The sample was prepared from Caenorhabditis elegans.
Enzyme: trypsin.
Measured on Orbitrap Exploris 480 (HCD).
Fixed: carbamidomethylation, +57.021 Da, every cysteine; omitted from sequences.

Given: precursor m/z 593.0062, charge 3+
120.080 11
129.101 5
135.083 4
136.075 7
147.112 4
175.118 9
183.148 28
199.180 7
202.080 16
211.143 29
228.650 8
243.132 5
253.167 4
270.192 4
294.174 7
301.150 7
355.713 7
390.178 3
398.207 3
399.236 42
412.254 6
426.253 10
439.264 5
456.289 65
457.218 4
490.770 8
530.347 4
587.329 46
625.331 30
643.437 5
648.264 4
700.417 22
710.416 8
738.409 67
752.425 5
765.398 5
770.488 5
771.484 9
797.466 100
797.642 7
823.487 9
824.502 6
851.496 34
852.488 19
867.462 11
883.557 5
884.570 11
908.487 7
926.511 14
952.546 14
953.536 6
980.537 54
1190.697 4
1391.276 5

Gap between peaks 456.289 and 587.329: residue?
A gap of 131.040 fits methionine (M), residue mass 131.040.

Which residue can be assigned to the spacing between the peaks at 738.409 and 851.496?
Difference 113.087, in line with leucine or isoleucine (L/I) (residue mass 113.084).

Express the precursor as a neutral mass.
1775.997 Da, which is the difference m/z − 1.00728 multiplied by 3.

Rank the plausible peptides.
LREPELLEPLMPAIR
Confidence in the match: confident

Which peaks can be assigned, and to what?
| m/z | ion |
|---|---|
| 175.118 | y1 |
| 183.148 | internal PL-CO |
| 211.143 | internal PL |
| 228.650 | y4^2 |
| 243.132 | internal EL |
| 253.167 | b2-NH3 |
| 270.192 | b2 |
| 294.174 | y5^2 |
| 399.236 | b3 |
| 426.253 | b7^2 |
| 439.264 | y4-NH3 |
| 456.289 | y4 |
| 490.770 | b8^2 |
| 587.329 | y5 |
| 625.331 | b5 |
| 700.417 | y6 |
| 710.416 | a6 |
| 738.409 | b6 |
| 797.466 | y7 |
| 851.496 | b7 |
| 908.487 | y8-H2O |
| 926.511 | y8 |
| 952.546 | a8 |
| 980.537 | b8 |
| 1190.697 | b10 |

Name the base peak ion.
That's y7 at m/z 797.466, in other words the last 7 residues (PLMPAIR), charge 1+.